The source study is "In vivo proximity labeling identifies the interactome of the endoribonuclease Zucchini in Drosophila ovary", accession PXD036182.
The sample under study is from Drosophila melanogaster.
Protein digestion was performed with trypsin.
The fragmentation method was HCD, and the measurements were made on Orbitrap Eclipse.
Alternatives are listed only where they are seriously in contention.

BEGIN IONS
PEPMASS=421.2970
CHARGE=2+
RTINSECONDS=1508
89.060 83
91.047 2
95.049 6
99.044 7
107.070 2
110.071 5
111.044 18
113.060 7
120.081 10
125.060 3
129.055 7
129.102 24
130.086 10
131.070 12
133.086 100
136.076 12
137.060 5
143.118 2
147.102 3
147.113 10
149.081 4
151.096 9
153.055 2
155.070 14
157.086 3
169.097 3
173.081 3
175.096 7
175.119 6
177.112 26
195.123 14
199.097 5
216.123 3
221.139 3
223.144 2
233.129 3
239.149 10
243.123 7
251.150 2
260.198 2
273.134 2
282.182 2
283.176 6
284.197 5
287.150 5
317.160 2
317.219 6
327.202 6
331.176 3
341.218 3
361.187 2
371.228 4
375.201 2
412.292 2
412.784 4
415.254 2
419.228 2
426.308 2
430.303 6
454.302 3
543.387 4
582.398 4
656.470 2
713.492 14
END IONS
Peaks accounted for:
- y1-H2O, 129.10
- y7, 713.49
- y1, 147.11
- y1-NH3, 130.09
- y3, 317.22
- y4, 430.30
- y5, 543.39
- prec-NH3^2+, 412.78
- b6, 582.40
- b2-NH3, 169.10
- b3-NH3, 282.18
- y6, 656.47
- y2, 260.20
- b4, 412.29
What it could be: {"KGIILGIK": 0.90}
Modifications: none
Bond coverage: 7 of 7
Order not fixed by the main ion series: none